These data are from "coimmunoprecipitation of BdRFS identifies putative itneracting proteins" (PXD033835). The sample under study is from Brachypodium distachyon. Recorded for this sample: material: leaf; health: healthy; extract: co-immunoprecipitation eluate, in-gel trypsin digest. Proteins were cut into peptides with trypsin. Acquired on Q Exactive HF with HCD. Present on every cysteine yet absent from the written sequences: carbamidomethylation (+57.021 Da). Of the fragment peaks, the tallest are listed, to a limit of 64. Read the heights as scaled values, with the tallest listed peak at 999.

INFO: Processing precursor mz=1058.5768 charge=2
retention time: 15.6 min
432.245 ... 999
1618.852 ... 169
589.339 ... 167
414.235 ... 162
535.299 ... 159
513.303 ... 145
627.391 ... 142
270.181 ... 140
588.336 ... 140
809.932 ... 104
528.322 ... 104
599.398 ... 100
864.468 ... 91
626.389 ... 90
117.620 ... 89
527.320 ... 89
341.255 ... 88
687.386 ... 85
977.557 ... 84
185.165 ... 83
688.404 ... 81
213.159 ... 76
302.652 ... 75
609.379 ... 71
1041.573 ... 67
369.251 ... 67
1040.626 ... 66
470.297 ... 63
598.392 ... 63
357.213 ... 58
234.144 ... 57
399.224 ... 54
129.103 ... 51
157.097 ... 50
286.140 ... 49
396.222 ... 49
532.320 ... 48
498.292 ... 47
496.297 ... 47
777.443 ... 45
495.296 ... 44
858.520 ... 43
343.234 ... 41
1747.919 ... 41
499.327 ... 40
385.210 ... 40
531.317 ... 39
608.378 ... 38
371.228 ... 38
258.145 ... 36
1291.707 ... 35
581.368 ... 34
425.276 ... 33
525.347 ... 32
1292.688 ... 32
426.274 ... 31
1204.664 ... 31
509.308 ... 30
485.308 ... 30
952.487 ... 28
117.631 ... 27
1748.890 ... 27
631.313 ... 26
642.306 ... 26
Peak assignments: 535.299 is y5, 777.443 is y8 +GGK, 864.468 is y9 +S, 977.557 is y10 +L, 1204.664 is y12 +NI, 1291.707 is y13 +S, 1618.852 is y16 +PTE, 809.932 is y16++, 1747.919 is y17 +E, 952.487 is y19++ +GV, 213.159 is b2 +VI, 270.181 is b3 +G, 369.251 is b4 +V, 498.292 is b5 +E, 129.103 is y1-H2O, 185.165 is a2, 341.255 is a4, 470.297 is a5, 258.145 is int. LSG, 286.140 is int. GVE, 371.228 is int. ILSG, 399.224 is int. IGVE, 642.306 is int. PTESNI
Sequence: VIGVEPTESNILSGGKPGPHK (99%)
PTMs: none
Formula: C93H154N26O30
Precursor mass error: +3.1 ppm
Explained intensity: 31%
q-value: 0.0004
Protein match: Cysteine synthase (LOC100839817, I1HC84)
Protein's organism: Brachypodium distachyon